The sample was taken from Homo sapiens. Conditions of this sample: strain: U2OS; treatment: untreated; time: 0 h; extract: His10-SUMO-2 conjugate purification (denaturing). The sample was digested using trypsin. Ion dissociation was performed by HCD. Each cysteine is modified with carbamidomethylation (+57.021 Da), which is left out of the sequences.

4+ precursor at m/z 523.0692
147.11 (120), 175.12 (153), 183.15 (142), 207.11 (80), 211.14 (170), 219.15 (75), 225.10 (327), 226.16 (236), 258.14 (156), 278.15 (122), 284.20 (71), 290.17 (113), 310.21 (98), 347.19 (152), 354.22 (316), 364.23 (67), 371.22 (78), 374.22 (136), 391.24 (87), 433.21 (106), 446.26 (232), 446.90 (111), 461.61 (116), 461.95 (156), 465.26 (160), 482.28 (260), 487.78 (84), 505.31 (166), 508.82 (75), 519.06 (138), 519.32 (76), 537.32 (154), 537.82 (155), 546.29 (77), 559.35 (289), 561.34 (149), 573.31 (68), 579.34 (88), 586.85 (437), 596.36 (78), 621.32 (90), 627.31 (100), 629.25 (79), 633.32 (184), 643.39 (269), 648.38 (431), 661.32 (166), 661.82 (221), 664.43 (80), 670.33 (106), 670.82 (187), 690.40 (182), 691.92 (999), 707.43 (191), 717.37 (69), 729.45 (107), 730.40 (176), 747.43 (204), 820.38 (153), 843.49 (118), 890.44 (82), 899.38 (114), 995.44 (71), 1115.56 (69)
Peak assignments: 175.12 is y(1) | 747.43 is y(6) | 374.22 is y(6)²⁺ | 487.78 is y(8)²⁺ | 537.32 is y(9)²⁺ | 586.85 is y(10)²⁺ | 643.39 is y(11)²⁺ | 691.92 is y(12)²⁺ | 461.61 is y(12)³⁺ | 482.28 is b(4) | 579.34 is b(5) | 290.17 is b(5)²⁺ | 707.43 is b(6) | 354.22 is b(6)²⁺ | 508.82 is b(9)²⁺ | 730.40 is y(6)-NH3 | 465.26 is b(4)-NH3 | 690.40 is b(6)-NH3 | 310.21 is internal PLV | 573.31 is internal PTFAR | 461.95 is y(12)³⁺ M+1 | 537.82 is y(9)²⁺ M+1
Best hit: [Carbamyl]-RGPKPKPLVVQVPTFARR [very high]
Monoisotopic mass: 2088.2432 Da; Error: +2.1 ppm; Backbone bonds with an ion: 9 of 17; Protein match: E3 SUMO-protein ligase CBX4 (CBX4, O00257); Position in protein: 72-89; Protein's organism: Homo sapiens; Neutral mass: 2088.248 Da